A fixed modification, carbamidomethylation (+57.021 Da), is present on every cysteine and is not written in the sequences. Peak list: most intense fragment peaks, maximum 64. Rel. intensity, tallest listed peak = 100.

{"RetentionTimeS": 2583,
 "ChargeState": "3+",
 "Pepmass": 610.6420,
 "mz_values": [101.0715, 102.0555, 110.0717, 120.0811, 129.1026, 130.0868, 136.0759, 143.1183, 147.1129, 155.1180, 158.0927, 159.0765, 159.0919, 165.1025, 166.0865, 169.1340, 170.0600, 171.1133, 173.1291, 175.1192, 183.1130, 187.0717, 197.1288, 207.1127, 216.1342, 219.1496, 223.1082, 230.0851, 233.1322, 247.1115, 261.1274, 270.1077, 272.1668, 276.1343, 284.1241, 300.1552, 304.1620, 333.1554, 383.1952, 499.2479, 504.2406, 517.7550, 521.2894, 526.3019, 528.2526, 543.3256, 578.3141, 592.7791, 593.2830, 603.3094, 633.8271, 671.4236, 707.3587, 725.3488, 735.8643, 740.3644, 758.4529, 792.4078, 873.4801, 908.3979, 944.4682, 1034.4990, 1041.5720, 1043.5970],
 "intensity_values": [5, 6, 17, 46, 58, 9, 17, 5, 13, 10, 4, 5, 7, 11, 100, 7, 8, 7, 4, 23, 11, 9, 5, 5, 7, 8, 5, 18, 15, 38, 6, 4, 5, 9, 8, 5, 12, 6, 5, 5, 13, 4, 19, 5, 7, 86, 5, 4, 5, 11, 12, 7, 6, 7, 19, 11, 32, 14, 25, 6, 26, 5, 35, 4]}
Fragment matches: 175.1192 = y1 +R | 543.3256 = y5 | 272.1668 = y5^2 | 671.4236 = y6 +K | 758.4529 = y7 +S | 873.4801 = y8 +D | 1041.5720 = y10 +PA | 521.2894 = y10^2 | 578.3141 = y11^2 +N | 707.3587 = y13^2 +ET[+27.9949] | 735.8643 = y14^2 +G | 792.4078 = y15^2 +L | 247.1115 = b2 +VM[+15.9949] | 158.0927 = y1-NH3 | 526.3019 = y5-NH3 | 633.8271 = y12-H2O^2 | 183.1130 = b2-CH4SO | 528.2526 = b5-H2O | 725.3488 = b7-CH4SO | 284.1241 = internal-PAD | 300.1552 = internal-LGE | 102.0555 = immonium E
Top hit: VM[+15.9949]LGET[+27.9949]NPADSKPGTIR
P(correct): 0.90
PTMs: oxidation on M2 and formylation on T6
Elemental formula: C76H128N22O28S
Calculated monoisotopic mass: 1828.8989 Da
Error: +2.9 ppm
Share of listed intensity explained: 41%
Precursor neutral mass: 1828.904 Da

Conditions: Organism of origin: Homo sapiens. Recorded for this sample: strain: VCaP; material: prostate cancer cell line. Peptides were generated by digestion with trypsin. Instrument used: Q Exactive Plus. Fragmentation used: HCD.